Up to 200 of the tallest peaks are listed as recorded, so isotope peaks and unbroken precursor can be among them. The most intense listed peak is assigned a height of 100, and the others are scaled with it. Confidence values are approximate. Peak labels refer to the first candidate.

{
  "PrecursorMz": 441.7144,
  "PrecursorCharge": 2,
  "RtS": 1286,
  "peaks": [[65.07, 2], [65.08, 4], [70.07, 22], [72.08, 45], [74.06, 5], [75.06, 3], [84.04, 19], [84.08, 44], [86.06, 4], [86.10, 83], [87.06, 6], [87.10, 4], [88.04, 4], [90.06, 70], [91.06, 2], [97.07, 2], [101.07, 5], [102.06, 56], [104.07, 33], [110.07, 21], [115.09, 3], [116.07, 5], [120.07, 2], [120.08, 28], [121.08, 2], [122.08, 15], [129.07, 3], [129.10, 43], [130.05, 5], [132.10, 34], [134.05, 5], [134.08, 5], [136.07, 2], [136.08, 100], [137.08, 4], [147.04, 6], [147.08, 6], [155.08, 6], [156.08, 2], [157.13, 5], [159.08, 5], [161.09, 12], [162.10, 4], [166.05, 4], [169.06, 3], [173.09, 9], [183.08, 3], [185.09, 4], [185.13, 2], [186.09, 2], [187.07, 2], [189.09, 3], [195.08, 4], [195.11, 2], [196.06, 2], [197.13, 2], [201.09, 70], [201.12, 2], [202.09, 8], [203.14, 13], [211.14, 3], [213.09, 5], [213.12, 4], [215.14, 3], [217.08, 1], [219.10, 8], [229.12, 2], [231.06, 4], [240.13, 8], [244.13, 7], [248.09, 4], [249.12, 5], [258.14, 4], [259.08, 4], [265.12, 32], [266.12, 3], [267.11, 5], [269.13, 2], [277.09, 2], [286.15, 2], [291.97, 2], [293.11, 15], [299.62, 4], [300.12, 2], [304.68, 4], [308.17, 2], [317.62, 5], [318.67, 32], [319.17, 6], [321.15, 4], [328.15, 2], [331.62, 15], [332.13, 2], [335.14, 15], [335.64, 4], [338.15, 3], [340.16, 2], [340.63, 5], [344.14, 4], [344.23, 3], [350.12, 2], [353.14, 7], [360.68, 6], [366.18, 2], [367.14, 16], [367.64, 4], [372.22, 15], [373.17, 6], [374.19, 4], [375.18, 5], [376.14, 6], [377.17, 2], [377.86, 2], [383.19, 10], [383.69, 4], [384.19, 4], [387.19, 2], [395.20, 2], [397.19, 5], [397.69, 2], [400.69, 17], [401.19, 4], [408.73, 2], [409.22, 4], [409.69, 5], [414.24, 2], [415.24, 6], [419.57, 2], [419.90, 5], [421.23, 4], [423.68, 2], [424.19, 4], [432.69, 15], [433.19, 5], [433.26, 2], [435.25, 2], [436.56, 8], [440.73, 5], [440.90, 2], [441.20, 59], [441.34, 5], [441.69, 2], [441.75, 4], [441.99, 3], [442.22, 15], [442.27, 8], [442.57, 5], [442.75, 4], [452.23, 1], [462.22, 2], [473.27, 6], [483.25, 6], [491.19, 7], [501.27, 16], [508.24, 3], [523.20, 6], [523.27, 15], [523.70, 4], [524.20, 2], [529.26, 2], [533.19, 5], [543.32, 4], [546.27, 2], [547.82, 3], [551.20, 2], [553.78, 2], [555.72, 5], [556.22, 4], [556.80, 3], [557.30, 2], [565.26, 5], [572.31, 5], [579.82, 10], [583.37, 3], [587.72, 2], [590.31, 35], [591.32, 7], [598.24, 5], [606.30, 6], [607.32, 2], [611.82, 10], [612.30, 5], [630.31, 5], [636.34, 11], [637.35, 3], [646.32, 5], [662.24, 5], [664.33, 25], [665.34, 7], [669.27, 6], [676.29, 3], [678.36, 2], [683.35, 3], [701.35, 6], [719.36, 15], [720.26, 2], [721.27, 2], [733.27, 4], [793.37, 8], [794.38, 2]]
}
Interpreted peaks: 90.06 y1 | 219.10 y2 | 375.18 y4 | 462.22 y5 | 590.31 y6 | 719.36 y7 | 293.11 b2 | 508.24 b4 | 565.26 b5 | 664.33 b6 | 793.37 b7 | 397.19 b7++ | 201.09 y2-H2O | 572.31 y6-H2O | 701.35 y7-H2O | 646.32 b6-H2O | 265.12 a2 | 244.13 int. SGV | 372.22 int. KSGV | 373.17 int. SGVE | 72.08 immonium V | 84.04 immonium E-H2O | 84.08 immonium K-NH3 | 102.06 immonium E | 136.08 immonium Y | 91.06 y1 iso1 | 137.08 immonium Y iso1 | 202.09 y2-H2O iso1 | 266.12 a2 iso1 | 397.69 b7++ iso1 | 591.32 y6 iso1 | 665.34 b6 iso1 | 794.38 b7 iso1
Assignment: YEKSGVEA
Probability correct: 0.99
Competing matches: none
Modifications: none
Error: +1.3 ppm
Matched intensity: 37%
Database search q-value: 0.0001
From protein: Ubiquitin carboxyl-terminal hydrolase 28 (USP28, Q96RU2)
Protein positions: 757-764
Measured neutral mass: 881.414 Da
Order taken from the database: none

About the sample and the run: The sample under study is from Homo sapiens. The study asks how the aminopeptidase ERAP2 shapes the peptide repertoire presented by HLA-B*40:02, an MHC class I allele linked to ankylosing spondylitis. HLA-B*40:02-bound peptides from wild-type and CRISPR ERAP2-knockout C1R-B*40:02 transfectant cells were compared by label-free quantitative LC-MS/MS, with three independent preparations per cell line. Recorded for this sample: strain: HMy2.C1R transfected with HLA-B*40:02; material: B lymphoblastoid cells; extract: HLA class I-bound peptides (W6/32 immunoaffinity, acid elution). These peptides were analyzed without prior protease digestion. Instrument: Q Exactive, HCD.